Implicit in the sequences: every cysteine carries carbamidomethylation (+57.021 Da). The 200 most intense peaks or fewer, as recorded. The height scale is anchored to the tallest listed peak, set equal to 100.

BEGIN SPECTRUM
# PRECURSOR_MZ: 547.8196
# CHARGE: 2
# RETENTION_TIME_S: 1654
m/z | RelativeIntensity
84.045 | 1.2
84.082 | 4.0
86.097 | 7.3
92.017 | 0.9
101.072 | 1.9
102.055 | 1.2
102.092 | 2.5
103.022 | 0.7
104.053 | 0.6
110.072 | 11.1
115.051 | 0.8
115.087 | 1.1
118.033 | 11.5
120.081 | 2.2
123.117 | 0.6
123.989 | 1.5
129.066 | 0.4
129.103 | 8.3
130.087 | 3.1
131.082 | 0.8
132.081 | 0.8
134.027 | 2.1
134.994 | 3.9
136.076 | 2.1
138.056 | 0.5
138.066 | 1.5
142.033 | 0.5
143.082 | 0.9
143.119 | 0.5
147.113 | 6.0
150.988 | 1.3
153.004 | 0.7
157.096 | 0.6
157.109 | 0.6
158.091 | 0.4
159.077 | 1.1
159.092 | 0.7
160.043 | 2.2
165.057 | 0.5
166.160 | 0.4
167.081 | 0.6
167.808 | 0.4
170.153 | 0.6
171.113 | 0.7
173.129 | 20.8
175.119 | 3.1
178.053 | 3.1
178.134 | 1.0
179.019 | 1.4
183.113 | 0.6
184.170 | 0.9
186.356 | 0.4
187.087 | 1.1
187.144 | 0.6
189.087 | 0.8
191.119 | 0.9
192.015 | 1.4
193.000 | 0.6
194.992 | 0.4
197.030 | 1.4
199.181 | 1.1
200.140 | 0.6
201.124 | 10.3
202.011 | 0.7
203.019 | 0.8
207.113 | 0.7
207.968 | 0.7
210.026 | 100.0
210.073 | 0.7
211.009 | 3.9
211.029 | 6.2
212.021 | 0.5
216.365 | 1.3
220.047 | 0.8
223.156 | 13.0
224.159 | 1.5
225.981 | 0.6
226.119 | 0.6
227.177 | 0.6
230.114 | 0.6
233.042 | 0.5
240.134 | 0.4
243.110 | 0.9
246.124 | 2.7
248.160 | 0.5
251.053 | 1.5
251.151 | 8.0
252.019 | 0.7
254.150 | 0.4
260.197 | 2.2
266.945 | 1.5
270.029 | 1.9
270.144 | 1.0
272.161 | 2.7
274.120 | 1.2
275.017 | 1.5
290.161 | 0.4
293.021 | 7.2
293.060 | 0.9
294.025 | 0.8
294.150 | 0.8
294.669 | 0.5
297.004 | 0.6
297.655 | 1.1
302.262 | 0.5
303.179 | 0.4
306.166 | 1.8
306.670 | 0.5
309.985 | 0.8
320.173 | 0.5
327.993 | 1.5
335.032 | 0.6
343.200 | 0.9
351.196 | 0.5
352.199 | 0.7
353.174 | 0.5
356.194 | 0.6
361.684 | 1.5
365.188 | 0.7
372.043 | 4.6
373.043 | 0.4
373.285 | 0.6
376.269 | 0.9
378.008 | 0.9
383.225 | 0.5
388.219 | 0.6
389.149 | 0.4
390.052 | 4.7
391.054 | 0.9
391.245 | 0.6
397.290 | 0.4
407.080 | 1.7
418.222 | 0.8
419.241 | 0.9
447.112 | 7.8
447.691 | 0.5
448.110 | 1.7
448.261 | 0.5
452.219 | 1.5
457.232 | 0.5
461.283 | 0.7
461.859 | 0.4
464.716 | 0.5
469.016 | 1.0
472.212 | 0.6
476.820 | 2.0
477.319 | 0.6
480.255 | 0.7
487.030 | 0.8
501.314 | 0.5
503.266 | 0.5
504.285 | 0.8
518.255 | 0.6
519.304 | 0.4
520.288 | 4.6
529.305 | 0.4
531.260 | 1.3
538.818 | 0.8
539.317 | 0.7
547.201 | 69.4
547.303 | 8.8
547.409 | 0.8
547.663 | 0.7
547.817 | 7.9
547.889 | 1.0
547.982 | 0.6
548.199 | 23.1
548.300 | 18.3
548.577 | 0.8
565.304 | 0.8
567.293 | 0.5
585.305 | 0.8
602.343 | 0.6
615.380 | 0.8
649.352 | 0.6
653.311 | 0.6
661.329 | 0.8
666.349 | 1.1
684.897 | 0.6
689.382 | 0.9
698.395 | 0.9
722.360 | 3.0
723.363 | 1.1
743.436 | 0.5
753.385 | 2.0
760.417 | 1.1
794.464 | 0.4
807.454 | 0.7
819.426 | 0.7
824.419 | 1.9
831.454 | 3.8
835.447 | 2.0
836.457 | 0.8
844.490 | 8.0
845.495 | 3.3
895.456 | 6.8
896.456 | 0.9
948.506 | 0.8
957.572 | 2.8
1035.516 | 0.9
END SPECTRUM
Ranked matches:
  HITQNQLLK (prob. 0.99)
Modified residues: none; Elemental formula: C48H83N15O14; Mass error: +0.2 ppm; Explained intensity: 19%; Bond coverage: 8 of 8; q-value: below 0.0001; Protein match: Uncharacterized protein (Esi_0013_0050, D8LE73); Position in protein: 55-63; Taxon: Ectocarpus siliculosus; Measured neutral mass: 1093.625 Da; Order not shown by the fragments: none
Annotated peaks:
147.113 y1
260.197 y2
373.285 y3
615.380 y5
743.436 y6
844.490 y7
957.572 y8
251.151 b2
352.199 b3
480.255 b4
297.655 b5++
722.360 b6
361.684 b6++
835.447 b7
418.222 b7++
129.103 y1-H2O
130.087 y1-NH3
353.174 b6-NH3++
223.156 a2
807.454 a7
538.818 precursor-H2O++
547.817 precursor++
343.200 int(ITQ)
356.194 int(NQL)
84.045 immonium Q-NH3
84.082 immonium K-NH3
86.097 immonium L/I
101.072 immonium Q
110.072 immonium H
224.159 a2 13C
539.317 precursor-H2O++ 13C
723.363 b6 13C
836.457 b7 13C
845.495 y7 13C

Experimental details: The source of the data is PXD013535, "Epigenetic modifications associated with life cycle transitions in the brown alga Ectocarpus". The sample was sourced from Ectocarpus siliculosus. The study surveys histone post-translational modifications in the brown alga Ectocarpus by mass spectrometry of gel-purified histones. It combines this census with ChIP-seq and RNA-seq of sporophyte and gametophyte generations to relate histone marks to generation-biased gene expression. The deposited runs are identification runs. Sample details: strain: Ec32; material: histones from isolated nuclei; extract: acid-extracted histones, SDS-PAGE gel band, protease digest. Digested with trypsin. Fragmentation: HCD; instrument: Q Exactive HF-X.